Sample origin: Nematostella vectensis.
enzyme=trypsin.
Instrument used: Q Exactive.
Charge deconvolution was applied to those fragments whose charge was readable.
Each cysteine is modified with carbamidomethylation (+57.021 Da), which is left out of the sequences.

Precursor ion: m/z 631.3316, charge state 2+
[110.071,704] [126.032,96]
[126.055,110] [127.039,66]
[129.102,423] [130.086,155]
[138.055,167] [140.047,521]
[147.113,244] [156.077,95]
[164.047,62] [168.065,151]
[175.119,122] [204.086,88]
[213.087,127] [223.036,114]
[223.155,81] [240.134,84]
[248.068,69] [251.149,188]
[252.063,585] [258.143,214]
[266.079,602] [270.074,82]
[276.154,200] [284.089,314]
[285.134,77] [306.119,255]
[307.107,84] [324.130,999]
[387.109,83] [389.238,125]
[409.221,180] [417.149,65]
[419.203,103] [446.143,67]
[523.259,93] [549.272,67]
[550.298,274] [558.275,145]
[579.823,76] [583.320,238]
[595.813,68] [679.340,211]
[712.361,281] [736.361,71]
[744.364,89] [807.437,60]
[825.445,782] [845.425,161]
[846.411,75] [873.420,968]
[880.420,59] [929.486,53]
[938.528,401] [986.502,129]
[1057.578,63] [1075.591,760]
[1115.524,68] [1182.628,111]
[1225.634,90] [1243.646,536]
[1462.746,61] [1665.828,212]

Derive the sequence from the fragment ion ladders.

A neutral mass of 1260.649 Da follows from the precursor at m/z 631.3316 with charge 2+.

y series, C-terminal end first, starting from the mass of water plus a proton (19.018):
y1 147.113: +128.095 = K
y2 276.154: +129.041 = E
y3 389.238: +113.084 = L/I
y5 583.320: +194.082 = maybe G + H; order not shown
y6 712.361: +129.041 = E
y7 825.445: +113.084 = L/I
y8 938.528: +113.083 = L/I
y9 1075.591: +137.063 = H
Gap from the last y ion to MH+: 186.06 = maybe W, or A + D, or E + G; order not shown

In the b series, reading runs from the N-terminus and begins at a proton (1.007):
b ion 324.130: +323.123 = maybe H + W; order not shown
b ion 550.298: +226.168 = perhaps L/I + L/I
b ion 679.340: +129.042 = E
b ion 736.361: +57.021 = G
b ion 873.420: +137.059 = H
b ion 986.502: +113.082 = L/I
Interval from the last b ion to the full peptide (MH+ less H2O): 257.14 = maybe E + K, or R + T; order not shown

These singly charged ions give only part of the sequence: (186.06 Da)HLLEGHLEK. Read L as L or I.

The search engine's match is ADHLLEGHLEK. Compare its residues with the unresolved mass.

186.06 Da is AD, whose residues add up to 186.064.
Its calculated mass is 1260.646 Da, and the precursor gives 1260.649.

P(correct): 0.99
Interpreted peaks:
147.113,y1
276.154,y2
389.238,y3
583.320,y5
712.361,y6
825.445,y7
938.528,y8
1075.591,y9
595.813,y10²⁺
324.130,b3
550.298,b5
679.340,b6
736.361,b7
873.420,b8
986.502,b9
558.275,b10²⁺
129.102,y1-H2O
130.086,y1-NH3
258.143,y2-H2O
807.437,y7-H2O
1057.578,y9-H2O
306.119,b3-H2O
419.203,b4-H2O
549.272,b10-H2O²⁺
845.425,a8
223.155,int HL-CO
251.149,int HL
110.071,imm(H)